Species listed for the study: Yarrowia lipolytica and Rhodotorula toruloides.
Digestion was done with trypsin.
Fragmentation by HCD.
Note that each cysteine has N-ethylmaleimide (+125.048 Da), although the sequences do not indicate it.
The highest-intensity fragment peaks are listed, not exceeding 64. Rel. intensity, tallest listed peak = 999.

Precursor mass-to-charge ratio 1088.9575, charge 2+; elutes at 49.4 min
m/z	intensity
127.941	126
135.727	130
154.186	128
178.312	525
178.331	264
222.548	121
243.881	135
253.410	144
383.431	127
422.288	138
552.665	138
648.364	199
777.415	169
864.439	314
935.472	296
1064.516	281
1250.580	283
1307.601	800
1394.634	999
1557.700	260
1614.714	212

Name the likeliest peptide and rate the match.
* EMGMNGYSGGEEASESSSVLR	high

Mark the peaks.
648.364 -> y6; 864.439 -> y8; 935.472 -> y9; 1064.516 -> y10; 1250.580 -> y12; 1307.601 -> y13; 1394.634 -> y14; 1557.700 -> y15; 1614.714 -> y16

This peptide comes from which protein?
TFIID and SAGA subunit (AAT19DRAFT_13475, A0A2T0AEN7, Rhodotorula toruloides), residues 1150 to 1170 (not unique: other genes encoding it, 1).

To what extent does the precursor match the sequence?
Taking 1088.9597 as the calculated m/z, the error equals -2.0 ppm.

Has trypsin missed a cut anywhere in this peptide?
The peptide contains none.

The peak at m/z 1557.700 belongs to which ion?
Assignment for m/z 1557.700: y15, i.e. the last 15 residues (YSGGEEASESSSVLR), charge 1+.